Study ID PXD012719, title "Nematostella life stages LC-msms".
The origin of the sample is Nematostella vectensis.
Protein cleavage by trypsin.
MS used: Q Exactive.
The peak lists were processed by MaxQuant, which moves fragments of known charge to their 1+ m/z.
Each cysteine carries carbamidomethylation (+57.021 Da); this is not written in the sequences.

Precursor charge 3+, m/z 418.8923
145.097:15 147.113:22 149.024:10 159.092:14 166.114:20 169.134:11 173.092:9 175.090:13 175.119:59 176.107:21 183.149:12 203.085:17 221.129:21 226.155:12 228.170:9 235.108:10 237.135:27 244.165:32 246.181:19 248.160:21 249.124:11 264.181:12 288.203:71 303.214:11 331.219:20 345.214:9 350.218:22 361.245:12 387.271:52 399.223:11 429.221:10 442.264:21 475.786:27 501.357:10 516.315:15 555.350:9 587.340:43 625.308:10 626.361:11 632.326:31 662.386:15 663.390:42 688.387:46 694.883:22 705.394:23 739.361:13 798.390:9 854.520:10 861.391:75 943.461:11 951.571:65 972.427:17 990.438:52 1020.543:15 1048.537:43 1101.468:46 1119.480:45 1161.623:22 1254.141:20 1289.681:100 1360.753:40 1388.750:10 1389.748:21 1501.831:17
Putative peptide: VHLMSGNEVIR
Reliability: 0.99
Runners-up: n/a
Elemental formula: C53H91N17O16S
Mass error: +0.0 ppm
Cleavages seen: 7 of 10
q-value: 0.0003
Taxon: Nematostella vectensis
Observed mass: 1253.655 Da
Order not fixed by the main ion series: V1-H2, M4-G6
Peak assignments:
y1	175.119
b2	237.135
y2	288.203
b3	350.218
y3	387.271
y4	516.315
b6	625.308
b7	739.361